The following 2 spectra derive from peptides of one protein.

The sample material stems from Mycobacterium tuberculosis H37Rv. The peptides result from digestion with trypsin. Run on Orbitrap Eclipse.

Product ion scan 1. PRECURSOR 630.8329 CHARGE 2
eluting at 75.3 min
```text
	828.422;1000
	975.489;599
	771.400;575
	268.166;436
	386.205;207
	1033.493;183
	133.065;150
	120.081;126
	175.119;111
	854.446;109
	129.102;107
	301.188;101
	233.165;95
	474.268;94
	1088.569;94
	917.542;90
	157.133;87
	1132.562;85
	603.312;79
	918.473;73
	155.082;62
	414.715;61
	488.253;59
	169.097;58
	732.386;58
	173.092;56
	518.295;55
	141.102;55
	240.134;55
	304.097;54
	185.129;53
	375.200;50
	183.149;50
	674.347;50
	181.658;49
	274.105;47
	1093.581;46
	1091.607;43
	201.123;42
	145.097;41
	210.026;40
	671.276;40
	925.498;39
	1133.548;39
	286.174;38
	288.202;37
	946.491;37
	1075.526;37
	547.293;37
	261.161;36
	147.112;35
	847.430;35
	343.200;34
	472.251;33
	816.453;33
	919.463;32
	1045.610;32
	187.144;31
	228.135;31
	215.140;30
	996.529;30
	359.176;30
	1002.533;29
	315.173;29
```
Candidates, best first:
  ATLFGPAEVAER: 0.99
Peak labels:
```text
	828.422;1000 (y8)
	975.489;599 (y9)
	771.400;575 (y7)
	268.166;436 (b3-H2O)
	386.205;207 (y7^2+)
	1033.493;183 (unassigned)
	133.065;150 (unassigned)
	120.081;126 (immonium F)
	175.119;111 (y1)
	854.446;109 (unassigned)
	129.102;107 (unassigned)
	301.188;101 (unassigned)
	233.165;95 (internal-LF-CO)
	474.268;94 (y4)
	1088.569;94 (y10)
	917.542;90 (unassigned)
	157.133;87 (unassigned)
	1132.562;85 (unassigned)
	603.312;79 (y5)
	918.473;73 (unassigned)
	155.082;62 (b2-H2O)
	414.715;61 (y8^2+)
	488.253;59 (y9^2+)
	169.097;58 (internal-PA)
	732.386;58 (unassigned)
	173.092;56 (b2)
	518.295;55 (unassigned)
	141.102;55 (internal-PA-CO)
	240.134;55 (unassigned)
	304.097;54 (unassigned)
	185.129;53 (unassigned)
	375.200;50 (y3)
	183.149;50 (unassigned)
	674.347;50 (y6)
	181.658;49 (unassigned)
	274.105;47 (unassigned)
	1093.581;46 (unassigned)
	1091.607;43 (unassigned)
	201.123;42 (unassigned)
	145.097;41 (a2)
	210.026;40 (unassigned)
	671.276;40 (unassigned)
	925.498;39 (unassigned)
	1133.548;39 (unassigned)
	286.174;38 (b3)
	288.202;37 (unassigned)
	946.491;37 (unassigned)
	1075.526;37 (unassigned)
	547.293;37 (unassigned)
	261.161;36 (internal-LF)
	147.112;35 (unassigned)
	847.430;35 (unassigned)
	343.200;34 (unassigned)
	472.251;33 (b5-H2O)
	816.453;33 (unassigned)
	919.463;32 (unassigned)
	1045.610;32 (unassigned)
	187.144;31 (internal-TL-CO)
	228.135;31 (unassigned)
	215.140;30 (internal-TL)
	996.529;30 (unassigned)
	359.176;30 (unassigned)
	1002.533;29 (unassigned)
	315.173;29 (unassigned)
```

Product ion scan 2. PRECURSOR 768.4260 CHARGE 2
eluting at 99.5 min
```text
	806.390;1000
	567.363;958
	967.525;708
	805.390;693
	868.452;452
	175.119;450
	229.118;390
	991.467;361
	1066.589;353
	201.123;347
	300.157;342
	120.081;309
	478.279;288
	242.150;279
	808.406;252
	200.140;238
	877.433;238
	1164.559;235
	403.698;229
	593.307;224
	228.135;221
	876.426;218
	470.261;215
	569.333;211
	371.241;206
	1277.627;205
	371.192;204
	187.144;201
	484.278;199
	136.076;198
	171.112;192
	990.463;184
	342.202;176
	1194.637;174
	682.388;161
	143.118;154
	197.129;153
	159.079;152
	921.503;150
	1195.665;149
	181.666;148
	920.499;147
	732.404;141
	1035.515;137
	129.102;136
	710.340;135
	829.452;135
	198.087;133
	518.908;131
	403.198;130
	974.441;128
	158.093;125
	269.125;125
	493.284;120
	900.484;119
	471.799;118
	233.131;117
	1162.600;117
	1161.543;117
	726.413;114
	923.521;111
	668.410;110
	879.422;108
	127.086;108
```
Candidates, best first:
  DLLQVVADDPVPVR: 0.99
Peak labels:
```text
	806.390;1000 (unassigned)
	567.363;958 (y5)
	967.525;708 (y9)
	805.390;693 (unassigned)
	868.452;452 (y8)
	175.119;450 (y1)
	229.118;390 (b2)
	991.467;361 (unassigned)
	1066.589;353 (y10)
	201.123;347 (a2)
	300.157;342 (unassigned)
	120.081;309 (unassigned)
	478.279;288 (unassigned)
	242.150;279 (unassigned)
	808.406;252 (unassigned)
	200.140;238 (unassigned)
	877.433;238 (unassigned)
	1164.559;235 (unassigned)
	403.698;229 (unassigned)
	593.307;224 (unassigned)
	228.135;221 (unassigned)
	876.426;218 (unassigned)
	470.261;215 (b4)
	569.333;211 (b5)
	371.241;206 (y3)
	1277.627;205 (unassigned)
	371.192;204 (unassigned)
	187.144;201 (unassigned)
	484.278;199 (unassigned)
	136.076;198 (unassigned)
	171.112;192 (unassigned)
	990.463;184 (unassigned)
	342.202;176 (b3)
	1194.637;174 (y11)
	682.388;161 (y6)
	143.118;154 (unassigned)
	197.129;153 (unassigned)
	159.079;152 (unassigned)
	921.503;150 (unassigned)
	1195.665;149 (unassigned)
	181.666;148 (unassigned)
	920.499;147 (unassigned)
	732.404;141 (unassigned)
	1035.515;137 (unassigned)
	129.102;136 (unassigned)
	710.340;135 (unassigned)
	829.452;135 (unassigned)
	198.087;133 (unassigned)
	518.908;131 (unassigned)
	403.198;130 (unassigned)
	974.441;128 (unassigned)
	158.093;125 (y1-NH3)
	269.125;125 (unassigned)
	493.284;120 (unassigned)
	900.484;119 (unassigned)
	471.799;118 (unassigned)
	233.131;117 (unassigned)
	1162.600;117 (unassigned)
	1161.543;117 (unassigned)
	726.413;114 (unassigned)
	923.521;111 (unassigned)
	668.410;110 (unassigned)
	879.422;108 (unassigned)
	127.086;108 (unassigned)
```

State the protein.
5'-3' exonuclease (Rv2090, P9WNU3).

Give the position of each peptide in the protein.
DLLQVVADDPVPVR (148-161), ATLFGPAEVAER (172-183).

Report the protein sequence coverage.
26 of 318 amino acid residues (8%).